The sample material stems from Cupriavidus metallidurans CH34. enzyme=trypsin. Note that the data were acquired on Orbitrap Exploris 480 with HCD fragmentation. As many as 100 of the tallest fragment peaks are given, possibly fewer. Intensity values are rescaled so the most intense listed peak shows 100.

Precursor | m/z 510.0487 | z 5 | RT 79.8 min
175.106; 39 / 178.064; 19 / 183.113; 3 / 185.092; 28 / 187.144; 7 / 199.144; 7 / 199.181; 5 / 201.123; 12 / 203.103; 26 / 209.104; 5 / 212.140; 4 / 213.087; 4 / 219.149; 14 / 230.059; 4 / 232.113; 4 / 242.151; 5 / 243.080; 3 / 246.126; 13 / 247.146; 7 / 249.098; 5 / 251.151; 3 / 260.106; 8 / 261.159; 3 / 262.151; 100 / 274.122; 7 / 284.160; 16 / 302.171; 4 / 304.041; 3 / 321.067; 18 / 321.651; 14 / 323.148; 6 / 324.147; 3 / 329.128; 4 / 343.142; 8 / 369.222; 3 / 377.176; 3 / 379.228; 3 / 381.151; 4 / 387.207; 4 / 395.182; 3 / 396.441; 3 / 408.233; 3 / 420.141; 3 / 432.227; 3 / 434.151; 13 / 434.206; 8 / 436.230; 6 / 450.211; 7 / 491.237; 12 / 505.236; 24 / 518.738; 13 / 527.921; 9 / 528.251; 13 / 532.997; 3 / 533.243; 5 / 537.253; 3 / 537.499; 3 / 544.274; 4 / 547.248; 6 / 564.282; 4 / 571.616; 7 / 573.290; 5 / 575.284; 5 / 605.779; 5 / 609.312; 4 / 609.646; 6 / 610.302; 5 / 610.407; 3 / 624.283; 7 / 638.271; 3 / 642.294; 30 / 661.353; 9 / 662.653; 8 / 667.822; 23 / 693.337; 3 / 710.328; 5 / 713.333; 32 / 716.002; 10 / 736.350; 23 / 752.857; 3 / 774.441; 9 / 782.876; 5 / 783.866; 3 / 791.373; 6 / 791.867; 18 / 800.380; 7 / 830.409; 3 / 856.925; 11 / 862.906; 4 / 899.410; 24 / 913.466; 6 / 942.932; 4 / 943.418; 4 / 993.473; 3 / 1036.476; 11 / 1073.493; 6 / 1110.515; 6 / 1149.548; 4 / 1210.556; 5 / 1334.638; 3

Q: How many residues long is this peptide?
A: 22 residues.

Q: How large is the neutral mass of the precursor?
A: Take the m/z, subtract 1.00728, multiply what remains by 5, and you get 2545.207 Da.

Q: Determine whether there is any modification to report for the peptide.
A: Yes. To be listed: carbamidomethylation on C5 and carbamidomethylation on C6.

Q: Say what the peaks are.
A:
262.15: y2 +SR
377.18: y3 +D
505.24: y5 +AG
642.29: y6 +H
321.65: y6++
713.33: y7 +A
899.41: y8 +W
450.21: y8++
1036.48: y9 +H
518.74: y9++
1149.55: y10 +I
575.28: y10++
1334.64: y12 +GQ
667.82: y12++
736.35: y13++ +H
491.24: y13+++
800.38: y14++ +Q
856.93: y15++ +I
571.62: y15+++
913.47: y16++ +L
609.31: y16+++
993.47: y17++ +C(+57.02)
662.65: y17+++
1073.49: y18++ +C(+57.02)
716.00: y18+++
203.10: b2 +TT
302.17: b3 +V
791.37: b21+++
624.28: y6-H2O
791.87: y14-NH3++
185.09: b2-H2O
284.16: b3-H2O
175.11: a2
183.11: internal-TV-H2O
199.14: internal-VV
201.12: internal-TV
209.10: internal-AH
232.11: internal-VC(+57.02)-CO
242.15: internal-IQ
246.13: internal-C(+57.02)L-CO
251.15: internal-IH
260.11: internal-VC(+57.02)
274.12: internal-C(+57.02)L
321.07: internal-C(+57.02)C(+57.02)
323.15: internal-QHG
324.15: internal-HW
381.15: internal-HAGD
387.21: internal-C(+57.02)LI
395.18: internal-HWA
434.15: internal-C(+57.02)C(+57.02)L
436.23: internal-IQHG
609.65: y16+++ 13C

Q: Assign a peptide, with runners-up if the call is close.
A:
1. TTVVC(+57.02)C(+57.02)LIQHGQIHWAHAGDSR (very strong, 99%)

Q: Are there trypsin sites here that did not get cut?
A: No site was missed.

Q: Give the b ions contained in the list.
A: b2, b3 and b21.

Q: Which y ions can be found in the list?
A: y2, y3, y5, y6, y7, y8, y9, y10, y12, y13, y14, y15, y16, y17 and y18.